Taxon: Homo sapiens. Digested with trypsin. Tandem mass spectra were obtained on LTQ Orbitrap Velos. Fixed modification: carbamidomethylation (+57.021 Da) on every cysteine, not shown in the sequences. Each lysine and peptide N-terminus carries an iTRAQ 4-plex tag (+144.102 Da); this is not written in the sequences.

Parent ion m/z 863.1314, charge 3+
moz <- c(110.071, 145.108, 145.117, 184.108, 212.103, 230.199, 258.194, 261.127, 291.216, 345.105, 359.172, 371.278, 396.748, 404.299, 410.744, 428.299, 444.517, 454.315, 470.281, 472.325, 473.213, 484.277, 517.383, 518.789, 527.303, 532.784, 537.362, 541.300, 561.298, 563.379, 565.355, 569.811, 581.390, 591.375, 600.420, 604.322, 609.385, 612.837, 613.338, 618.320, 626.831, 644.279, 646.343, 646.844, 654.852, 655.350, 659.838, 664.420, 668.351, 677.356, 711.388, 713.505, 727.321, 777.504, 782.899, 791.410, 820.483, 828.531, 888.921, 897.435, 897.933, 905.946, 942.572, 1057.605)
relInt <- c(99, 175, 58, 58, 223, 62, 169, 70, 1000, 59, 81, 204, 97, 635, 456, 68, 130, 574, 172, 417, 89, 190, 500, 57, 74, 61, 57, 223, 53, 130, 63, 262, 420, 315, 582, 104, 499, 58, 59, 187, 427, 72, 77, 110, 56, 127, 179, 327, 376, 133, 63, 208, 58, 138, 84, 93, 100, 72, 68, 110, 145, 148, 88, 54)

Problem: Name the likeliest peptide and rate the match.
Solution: IITHPNFNGNTLDNDIM[Oxidation]LIK (very strong)

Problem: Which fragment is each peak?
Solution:
110.071	imm. H
184.108	int(PN-CO)
212.103	int(PN)
230.199	a1
258.194	b1
261.127	int(IM[Oxidation])
291.216	y1
345.105	int(DND)
359.172	int(PNF)
371.278	b2
404.299	y2
410.744	b6++
454.315	b3-H2O
472.325	b3
473.213	int(PNFN)
484.277	b7++
517.383	y3
532.784	b8-NH3++
541.300	b8++
561.298	y8++
569.811	b9++
581.390	a4
591.375	b4-H2O
600.420	y4-CH4SO
609.385	b4
618.320	b10-NH3++
626.831	b10++
644.279	int(PNFNGN)
664.420	y4
668.351	b11-H2O++
677.356	b11++
713.505	y5-CH4SO
777.504	y5
782.899	b13-NH3++
791.410	b13++
820.483	b6
828.531	y6-CH4SO
897.435	b15-NH3++
897.933	b15-NH3++ M+1
905.946	b15++
942.572	y7-CH4SO
1057.605	y8-CH4SO

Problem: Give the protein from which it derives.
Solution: Trypsin (P00761, Sus scrofa), residues 78 to 97.

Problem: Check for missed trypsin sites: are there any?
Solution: No site was missed.

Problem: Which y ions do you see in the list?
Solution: y1, y2, y3, y4, y5 and y8.